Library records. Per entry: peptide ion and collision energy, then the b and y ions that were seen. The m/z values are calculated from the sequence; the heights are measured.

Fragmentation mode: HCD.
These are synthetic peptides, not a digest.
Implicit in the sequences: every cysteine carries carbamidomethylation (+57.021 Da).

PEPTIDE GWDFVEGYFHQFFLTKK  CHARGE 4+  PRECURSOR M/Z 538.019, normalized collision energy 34
#1 1415.75: 359 <y11>
#2 1195.66: 905 <y9>
#3 1048.59: 2238 <y8>
#4 911.53: 2747 <y7>
#5 822.43: 5317 <y13++>
#6 783.48: 2109 <y6>
#7 772.90: 8267 <y12++>
#8 708.38: 7471 <y11++>
#9 679.87: 1624 <y10++>
#10 636.41: 1620 <y5>
#11 605.27: 651 <b5>
#12 598.33: 3052 <y9++>
#13 524.80: 2993 <y8++>
#14 506.20: 1222 <b4>
#15 489.34: 2444 <y4>
#16 376.26: 2800 <y3>
#17 359.14: 5581 <b3>
#18 275.21: 2390 <y2>
#19 245.17: 316 <y4++>
#20 244.11: 10000 <b2>
#21 147.11: 2451 <y1>

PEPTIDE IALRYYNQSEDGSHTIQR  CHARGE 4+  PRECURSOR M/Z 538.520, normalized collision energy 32
#1 1129.52: 1129 <y10>
#2 1042.49: 1462 <y9>
#3 1022.54: 210 <b8>
#4 913.45: 3884 <y8>
#5 894.48: 2993 <b7>
#6 849.38: 511 <y14++>
#7 798.42: 3418 <y7>
#8 780.44: 2072 <b6>
#9 767.85: 255 <y13++>
#10 741.40: 1261 <y6>
#11 686.32: 600 <y12++>
#12 680.00: 10000 <y17+++>
#13 656.32: 7617 <y16+++>
#14 654.37: 3672 <y5>
#15 629.29: 716 <y11++>
#16 618.62: 740 <y15+++>
#17 617.38: 910 <b5>
#18 565.27: 7656 <y10++>
#19 521.75: 2952 <y9++>
#20 517.31: 7017 <y4>
#21 511.77: 471 <b8++>
#22 457.23: 4263 <y8++>
#23 454.31: 927 <b4>
#24 447.75: 423 <b7++>
#25 416.26: 3005 <y3>
#26 399.71: 7671 <y7++>
#27 371.20: 987 <y6++>
#28 327.69: 3137 <y5++>
#29 303.18: 1863 <y2>
#30 185.13: 4026 <b2>
#31 175.12: 2164 <y1>

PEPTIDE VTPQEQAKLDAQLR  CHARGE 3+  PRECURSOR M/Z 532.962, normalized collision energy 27
#1 1171.64: 119 <y10>
#2 1042.60: 81 <y9>
#3 914.54: 123 <y8>
#4 843.50: 99 <y7>
#5 749.40: 404 <y13++>
#6 715.41: 342 <y6>
#7 698.88: 10000 <y12++>
#8 655.34: 57 <b12++>
#9 650.35: 536 <y11++>
#10 602.33: 405 <y5>
#11 591.31: 55 <b11++>
#12 586.33: 656 <y10++>
#13 555.28: 62 <b5>
#14 521.80: 56 <y9++>
#15 487.30: 340 <y4>
#16 457.77: 52 <y8++>
#17 422.26: 48 <y7++>
#18 416.26: 48 <y3>
#19 358.21: 69 <y6++>
#20 288.20: 51 <y2>
#21 201.12: 1519 <b2>
#22 175.12: 123 <y1>

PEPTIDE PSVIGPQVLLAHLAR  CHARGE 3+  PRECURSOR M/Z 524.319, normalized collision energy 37
#1 1174.71: 3164 <y11>
#2 892.57: 4446 <y8>
#3 793.50: 8423 <y7>
#4 680.42: 10000 <y6>
#5 679.38: 2081 <b7>
#6 587.86: 2834 <y11++>
#7 567.34: 8892 <y5>
#8 559.35: 3987 <y10++>
#9 496.30: 5620 <y4>
#10 397.26: 2411 <y7++>
#11 397.24: 2411 <b4>
#12 359.24: 2561 <y3>
#13 284.16: 5273 <b3>
#14 185.09: 7578 <b2>
#15 175.12: 5083 <y1>

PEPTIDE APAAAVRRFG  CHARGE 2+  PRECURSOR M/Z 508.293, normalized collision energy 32
#1 944.54: 612 <y9>
#2 847.49: 2021 <y8>
#3 776.45: 1243 <y7>
#4 705.42: 726 <y6>
#5 637.38: 542 <b7>
#6 634.38: 422 <y5>
#7 535.31: 423 <y4>
#8 472.77: 10000 <y9++>
#9 470.78: 845 <b9++>
#10 424.25: 674 <y8++>
#11 397.24: 2920 <b8++>
#12 388.73: 1124 <y7++>
#13 382.21: 866 <b5>
#14 379.21: 1498 <y3>
#15 353.21: 552 <y6++>
#16 311.17: 2072 <b4>
#17 240.13: 4797 <b3>
#18 223.11: 429 <y2>
#19 169.10: 5938 <b2>

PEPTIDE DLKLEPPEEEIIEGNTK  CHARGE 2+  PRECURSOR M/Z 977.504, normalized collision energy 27
#1 1597.80: 1000 <y14>
#2 1535.78: 202 <b13>
#3 1484.71: 1555 <y13>
#4 1406.74: 140 <b12>
#5 1355.67: 10000 <y12>
#6 1293.66: 165 <b11>
#7 1258.62: 847 <y11>
#8 1180.57: 191 <b10>
#9 1161.56: 165 <y10>
#10 1032.52: 189 <y9>
#11 922.49: 172 <b8>
#12 919.99: 577 <y16++>
#13 904.45: 210 <b16++>
#14 903.48: 254 <y8>
#15 863.45: 1096 <y15++>
#16 774.44: 228 <y7>
#17 696.39: 286 <b6>
#18 678.34: 1160 <y12++>
#19 661.35: 445 <y6>
#20 599.34: 8169 <b5>
#21 548.27: 657 <y5>
#22 470.30: 2712 <b4>
#23 419.22: 616 <y4>
#24 357.21: 1063 <b3>
#25 248.16: 241 <y2>
#26 229.12: 196 <b2>
#27 147.11: 141 <y1>

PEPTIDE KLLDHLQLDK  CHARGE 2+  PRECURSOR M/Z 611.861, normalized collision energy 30
#1 1094.62: 5761 <y9>
#2 1076.61: 3379 <b9>
#3 981.54: 8223 <y8>
#4 868.45: 6006 <y7>
#5 848.50: 1412 <b7>
#6 753.43: 5972 <y6>
#7 720.44: 2295 <b6>
#8 616.37: 1448 <y5>
#9 547.81: 4363 <y9++>
#10 503.28: 2478 <y4>
#11 491.27: 2905 <y8++>
#12 470.30: 3549 <b4>
#13 375.22: 1506 <y3>
#14 355.27: 1133 <b3>
#15 262.14: 4227 <y2>
#16 242.19: 1497 <b2>
#17 147.11: 10000 <y1>

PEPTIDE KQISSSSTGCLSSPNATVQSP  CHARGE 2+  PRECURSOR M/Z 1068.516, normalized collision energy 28
#1 1323.62: 10000 <b13>
#2 1236.59: 5278 <b12>
#3 1149.56: 7803 <b11>
#4 1036.47: 5176 <b10>
#5 1010.98: 7583 <b20++>
#6 967.47: 5303 <b19++>
#7 903.44: 4204 <b18++>
#8 876.44: 4690 <b9>
#9 853.90: 4141 <b17++>
#10 813.41: 3965 <y8>
#11 803.38: 7754 <b16++>
#12 544.31: 3110 <b5>
#13 370.24: 5537 <b3>
#14 331.16: 4700 <y3>
#15 203.10: 6689 <y2>
#16 116.07: 7583 <y1>

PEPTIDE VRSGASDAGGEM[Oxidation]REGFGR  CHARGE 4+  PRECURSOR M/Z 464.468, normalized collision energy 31
#1 744.36: 366 <b8>
#2 692.80: 192 <y13++>
#3 673.33: 4939 <b7>
#4 649.28: 1073 <y12++>
#5 591.77: 2629 <y11++>
#6 565.27: 237 <y5>
#7 558.30: 1327 <b6>
#8 556.25: 10000 <y10++>
#9 527.74: 2988 <y9++>
#10 499.23: 803 <y8++>
#11 471.27: 2886 <b5>
#12 436.23: 629 <y4>
#13 434.71: 1576 <y7++>
#14 394.85: 376 <y11+++>
#15 372.69: 281 <b8++>
#16 352.16: 299 <y9+++>
#17 337.17: 988 <b7++>
#18 279.65: 287 <b6++>
#19 256.18: 393 <b2>
#20 236.14: 314 <b5++>
#21 232.14: 138 <y2>
#22 175.12: 851 <y1>

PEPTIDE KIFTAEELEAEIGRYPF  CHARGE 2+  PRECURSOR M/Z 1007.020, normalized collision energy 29
#1 1523.74: 362 <y13>
#2 1452.70: 1177 <y12>
#3 1374.72: 1108 <b12>
#4 1323.66: 2117 <y11>
#5 1261.63: 1302 <b11>
#6 1194.62: 3677 <y10>
#7 1132.59: 1249 <b10>
#8 1081.53: 5781 <y9>
#9 1061.55: 2666 <b9>
#10 952.49: 5845 <y8>
#11 932.51: 2908 <b8>
#12 924.48: 1515 <b16++>
#13 886.43: 162 <y15++>
#14 881.45: 3491 <y7>
#15 875.95: 10000 <b15++>
#16 819.42: 3127 <b7>
#17 794.42: 3352 <b14++>
#18 752.41: 4592 <y6>
#19 690.38: 2563 <b6>
#20 639.32: 7236 <y5>
#21 582.30: 1542 <y4>
#22 561.34: 2048 <b5>
#23 490.30: 1324 <b4>
#24 426.20: 2443 <y3>
#25 389.25: 2311 <b3>
#26 263.14: 5825 <y2>
#27 242.19: 1755 <b2>

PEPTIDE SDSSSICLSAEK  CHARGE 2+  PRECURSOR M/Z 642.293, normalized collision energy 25
#1 1196.55: 130 <y11>
#2 1137.47: 115 <b11>
#3 1081.52: 5264 <y10>
#4 994.49: 4917 <y9>
#5 937.39: 109 <b9>
#6 907.46: 7998 <y8>
#7 820.42: 4944 <y7>
#8 737.28: 399 <b7>
#9 707.34: 10000 <y6>
#10 577.25: 543 <b6>
#11 547.31: 1810 <y5>
#12 541.26: 1425 <y10++>
#13 497.75: 324 <y9++>
#14 464.16: 664 <b5>
#15 454.23: 384 <y8++>
#16 434.22: 3738 <y4>
#17 410.72: 141 <y7++>
#18 377.13: 698 <b4>
#19 347.19: 2107 <y3>
#20 290.10: 2305 <b3>
#21 276.16: 781 <y2>
#22 203.07: 5796 <b2>
#23 147.11: 1039 <y1>

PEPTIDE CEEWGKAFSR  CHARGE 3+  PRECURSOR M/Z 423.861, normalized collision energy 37
#1 851.45: 1138 <y7>
#2 665.37: 6152 <y6>
#3 608.35: 1720 <y5>
#4 555.27: 489 <y9++>
#5 480.26: 10000 <y4>
#6 426.23: 1214 <y7++>
#7 419.12: 995 <b3>
#8 409.22: 4666 <y3>
#9 333.19: 467 <y6++>
#10 304.68: 717 <y5++>
#11 290.08: 1063 <b2>
#12 262.15: 2664 <y2>
#13 175.12: 8687 <y1>

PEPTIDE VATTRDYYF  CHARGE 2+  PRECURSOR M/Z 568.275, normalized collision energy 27
#1 1036.47: 3894 <y8>
#2 970.46: 7090 <b8>
#3 965.44: 10000 <y7>
#4 864.39: 1621 <y6>
#5 807.40: 6523 <b7>
#6 763.34: 463 <y5>
#7 644.34: 933 <b6>
#8 529.31: 451 <b5>
#9 518.74: 70 <y8++>
#10 483.22: 223 <y7++>
#11 404.20: 417 <b7++>
#12 329.15: 2306 <y2>
#13 322.67: 114 <b6++>
#14 272.16: 339 <b3>
#15 171.11: 3474 <b2>
#16 166.09: 6963 <y1>

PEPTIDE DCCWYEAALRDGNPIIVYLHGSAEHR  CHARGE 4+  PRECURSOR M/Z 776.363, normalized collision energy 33
#1 1281.67: 2271 <y11>
#2 1241.14: 716 <y22++>
#3 1168.59: 2798 <y10>
#4 1159.60: 604 <y21++>
#5 1095.08: 378 <y20++>
#6 1069.52: 4346 <y9>
#7 1059.56: 331 <y19++>
#8 943.13: 2136 <y24+++>
#9 906.45: 4009 <y8>
#10 889.79: 3013 <y23+++>
#11 889.45: 434 <y16++>
#12 831.94: 549 <y15++>
#13 827.76: 5288 <y22+++>
#14 806.32: 267 <b13++>
#15 793.37: 10000 <y7>
#16 785.24: 210 <b5>
#17 773.40: 3123 <y21+++>
#18 746.41: 1147 <y13++>
#19 730.39: 2013 <y20+++>
#20 697.88: 372 <y12++>
#21 683.03: 649 <y18+++>
#22 656.31: 8960 <y6>
#23 645.34: 427 <y17+++>
#24 641.34: 1743 <y11++>
#25 622.17: 521 <b4>
#26 599.29: 1669 <y5>
#27 584.80: 2296 <y10++>
#28 535.26: 2190 <y9++>
#29 512.26: 634 <y4>
#30 497.94: 252 <y13+++>
#31 453.73: 1737 <y8++>
#32 441.22: 239 <y3>
#33 436.10: 5332 <b3>
#34 397.19: 6377 <y7++>
#35 312.18: 4944 <y2>
#36 276.06: 7900 <b2>
#37 175.12: 2769 <y1>